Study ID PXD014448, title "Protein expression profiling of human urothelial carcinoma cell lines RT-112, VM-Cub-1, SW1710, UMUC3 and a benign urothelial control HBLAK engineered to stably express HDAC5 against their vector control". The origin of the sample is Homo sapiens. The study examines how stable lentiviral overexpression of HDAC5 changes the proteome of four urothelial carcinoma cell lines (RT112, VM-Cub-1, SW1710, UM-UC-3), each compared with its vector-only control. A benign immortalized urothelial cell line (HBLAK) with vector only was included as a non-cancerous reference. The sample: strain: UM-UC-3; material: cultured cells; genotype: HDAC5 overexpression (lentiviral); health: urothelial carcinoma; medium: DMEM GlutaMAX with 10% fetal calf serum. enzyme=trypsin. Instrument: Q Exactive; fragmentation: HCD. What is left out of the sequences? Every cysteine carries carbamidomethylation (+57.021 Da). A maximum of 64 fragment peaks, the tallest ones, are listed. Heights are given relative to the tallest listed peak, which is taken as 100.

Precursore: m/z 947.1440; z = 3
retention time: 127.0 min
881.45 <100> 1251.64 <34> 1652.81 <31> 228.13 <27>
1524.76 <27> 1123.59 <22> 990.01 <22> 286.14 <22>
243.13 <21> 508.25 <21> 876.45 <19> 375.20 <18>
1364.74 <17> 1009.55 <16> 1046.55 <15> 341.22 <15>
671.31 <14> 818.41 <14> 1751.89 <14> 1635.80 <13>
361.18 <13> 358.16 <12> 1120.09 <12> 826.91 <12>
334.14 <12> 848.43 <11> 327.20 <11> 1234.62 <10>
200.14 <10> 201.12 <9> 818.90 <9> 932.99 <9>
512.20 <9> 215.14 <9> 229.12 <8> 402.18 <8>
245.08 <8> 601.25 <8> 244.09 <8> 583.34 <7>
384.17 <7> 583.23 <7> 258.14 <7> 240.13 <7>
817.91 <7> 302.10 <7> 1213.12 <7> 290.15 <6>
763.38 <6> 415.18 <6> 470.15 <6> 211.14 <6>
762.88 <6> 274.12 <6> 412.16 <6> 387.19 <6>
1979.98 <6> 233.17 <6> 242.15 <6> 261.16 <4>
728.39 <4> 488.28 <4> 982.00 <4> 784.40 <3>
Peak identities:
- 290.15: y2
- 361.18: y3
- 508.25: y4
- 671.31: y5
- 784.40: y6
- 881.45: y7
- 1009.55: y8
- 1123.59: y9
- 1251.64: y10
- 1364.74: y11
- 1524.76: y12
- 762.88: y12++
- 1652.81: y13
- 826.91: y13++
- 1751.89: y14
- 876.45: y14++
- 932.99: y15++
- 990.01: y16++
- 1046.55: y17++
- 1120.09: y18++
- 1213.12: y20++
- 286.14: b3
- 415.18: b4
- 601.25: b6
- 1234.62: y10-NH3
- 1635.80: y13-NH3
- 817.91: y13-H2O++
- 818.41: y13-NH3++
- 512.20: b5-H2O
- 583.23: b6-H2O
- 258.14: a3
- 387.19: a4
- 200.14: internal LN-CO
- 201.12: internal DL-CO
- 211.14: internal PL
- 215.14: internal LE-CO
- 228.13: internal LN
- 229.12: internal DL
- 233.17: internal FL-CO
- 242.15: internal IQ
- 243.13: internal LE
- 245.08: internal EN(deam)
- 261.16: internal FL
- 274.12: internal CI
- 327.20: internal NLV
- 334.14: internal N(deam)AF
- 341.22: internal LNL
- 358.16: internal DLE
- 375.20: internal FLN
- 402.18: internal QCI
- 488.28: internal FLNL
- 763.38: y12++ isotope
Peptide candidates:
1. GDLEN(deam)AFLNLVQCIQNKPLYFADR (high)
Elemental formula: C127H195N33O39S
Mass error: +3.2 ppm
Share of listed intensity explained: 90%
Backbone bonds with an ion: 19 of 23
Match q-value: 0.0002
Protein's organism: Homo sapiens
Observed mass: 2838.410 Da
Stretches of unproven order: G1-L3, N5-A6, D23-R24